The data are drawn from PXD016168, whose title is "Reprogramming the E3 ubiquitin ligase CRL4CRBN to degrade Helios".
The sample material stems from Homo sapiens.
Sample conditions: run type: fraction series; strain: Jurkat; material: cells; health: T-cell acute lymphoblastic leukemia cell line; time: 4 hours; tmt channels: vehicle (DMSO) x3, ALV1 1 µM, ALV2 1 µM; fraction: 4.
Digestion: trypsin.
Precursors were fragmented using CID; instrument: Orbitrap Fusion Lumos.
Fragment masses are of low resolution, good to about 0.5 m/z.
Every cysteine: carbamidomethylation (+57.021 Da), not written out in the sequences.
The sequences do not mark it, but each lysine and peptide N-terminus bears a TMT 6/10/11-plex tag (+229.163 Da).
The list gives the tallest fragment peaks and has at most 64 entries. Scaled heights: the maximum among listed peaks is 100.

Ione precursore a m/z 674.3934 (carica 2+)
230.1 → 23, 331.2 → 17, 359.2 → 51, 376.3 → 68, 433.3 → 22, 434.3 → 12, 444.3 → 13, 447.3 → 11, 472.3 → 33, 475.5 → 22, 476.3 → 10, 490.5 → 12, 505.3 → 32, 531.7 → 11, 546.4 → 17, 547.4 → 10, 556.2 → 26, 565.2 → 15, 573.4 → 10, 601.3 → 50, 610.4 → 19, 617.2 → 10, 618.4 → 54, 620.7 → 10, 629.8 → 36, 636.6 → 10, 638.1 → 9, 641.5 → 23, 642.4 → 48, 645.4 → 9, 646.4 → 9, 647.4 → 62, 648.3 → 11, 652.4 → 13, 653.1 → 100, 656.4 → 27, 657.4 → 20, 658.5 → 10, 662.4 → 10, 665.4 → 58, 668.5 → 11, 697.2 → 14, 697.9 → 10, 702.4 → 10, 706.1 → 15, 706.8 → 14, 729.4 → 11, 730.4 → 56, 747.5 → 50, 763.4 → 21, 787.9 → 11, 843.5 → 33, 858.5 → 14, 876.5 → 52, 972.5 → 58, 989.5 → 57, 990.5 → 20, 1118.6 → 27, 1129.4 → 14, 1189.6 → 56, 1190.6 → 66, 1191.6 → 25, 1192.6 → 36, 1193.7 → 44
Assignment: EIEELEK
Confidence: strong
Also possible: -
Modified residues: only the fixed ones
Order not shown by the fragments: none
Peaks accounted for: 376.3 [y_1]; 665.4 [p-H2O^2]; 972.5 [b_6]; 989.5 [y_6]; 730.4 [b_4]; 618.4 [y_3]; 876.5 [y_5]; 359.2 [b_1]; 601.3 [b_3]; 747.5 [y_4]; 843.5 [b_5]; 472.3 [b_2]; 505.3 [y_2]; 990.5 [y_6 iso1]; 331.2 [a_1]; 858.5 [y_5-H2O]; 444.3 [a_2]; 729.4 [y_4-H2O]; 573.4 [a_3]; 702.4 [a_4]